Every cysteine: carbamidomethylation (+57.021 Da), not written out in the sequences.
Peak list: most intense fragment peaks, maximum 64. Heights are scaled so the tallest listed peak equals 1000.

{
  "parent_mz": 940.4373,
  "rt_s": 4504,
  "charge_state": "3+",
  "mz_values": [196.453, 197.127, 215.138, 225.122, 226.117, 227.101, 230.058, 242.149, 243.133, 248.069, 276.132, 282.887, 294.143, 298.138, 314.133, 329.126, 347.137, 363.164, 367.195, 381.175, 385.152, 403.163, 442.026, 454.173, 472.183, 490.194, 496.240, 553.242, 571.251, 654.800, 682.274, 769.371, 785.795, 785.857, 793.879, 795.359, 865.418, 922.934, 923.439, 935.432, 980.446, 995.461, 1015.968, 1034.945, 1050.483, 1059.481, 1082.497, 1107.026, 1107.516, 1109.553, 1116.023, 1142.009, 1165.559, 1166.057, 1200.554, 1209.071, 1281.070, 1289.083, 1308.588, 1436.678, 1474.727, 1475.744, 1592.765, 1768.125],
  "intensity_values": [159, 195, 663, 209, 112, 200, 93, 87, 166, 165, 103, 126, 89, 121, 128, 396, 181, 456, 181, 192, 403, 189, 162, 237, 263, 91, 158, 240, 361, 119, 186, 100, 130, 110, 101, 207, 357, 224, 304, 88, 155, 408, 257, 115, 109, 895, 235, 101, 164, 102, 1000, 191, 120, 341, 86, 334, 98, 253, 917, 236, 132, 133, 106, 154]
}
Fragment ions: 367.195 [y3 +GYK], 496.240 [y4 +E], 769.371 [y7 +SSV], 995.461 [y9 +PE], 1082.497 [y10 +S], 1308.588 [y12 +PE], 654.800 [y12²⁺], 1436.678 [y13 +K], 1592.765 [y15 +GV], 865.418 [y16²⁺ +H], 922.934 [y17²⁺ +D], 980.446 [y18²⁺ +D], 1015.968 [y19²⁺ +A], 1059.481 [y20²⁺ +S], 1116.023 [y21²⁺ +I], 1165.559 [y22²⁺ +V], 1209.071 [y23²⁺ +S], 1289.083 [y24²⁺ +C], 243.133 [b2 +EL], 403.163 [b3 +C], 490.194 [b4 +S], 1050.483 [y20-H2O²⁺], 1107.026 [y21-H2O²⁺], 1107.516 [y21-NH3²⁺], 1200.554 [y23-NH3²⁺], 225.122 [b2-H2O], 385.152 [b3-H2O], 472.183 [b4-H2O], 571.251 [b5-H2O], 215.138 [a2], 227.101 [internal PE], 230.058 [internal CS-H2O], 248.069 [internal CS], 314.133 [internal PES], 329.126 [internal CSV-H2O], 347.137 [internal CSV], 923.439 [y17²⁺ 13C]
Candidate: ELCSVISADDHGVKPESPESSVEGYK
ID confidence: very high
Alternative assignments: none
Modifications: only the fixed ones | Molecular formula: C119H187N31O46S | Monoisotopic mass: 2818.2967 Da | Error: -2.4 ppm | Explained intensity: 70% | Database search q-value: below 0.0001 | Precursor neutral mass: 2818.290 Da

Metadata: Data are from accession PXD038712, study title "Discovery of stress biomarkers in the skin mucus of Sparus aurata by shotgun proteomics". Taxon: Sparus aurata. Peptides were produced with trypsin as the protease. Analysis was carried out on Q Exactive.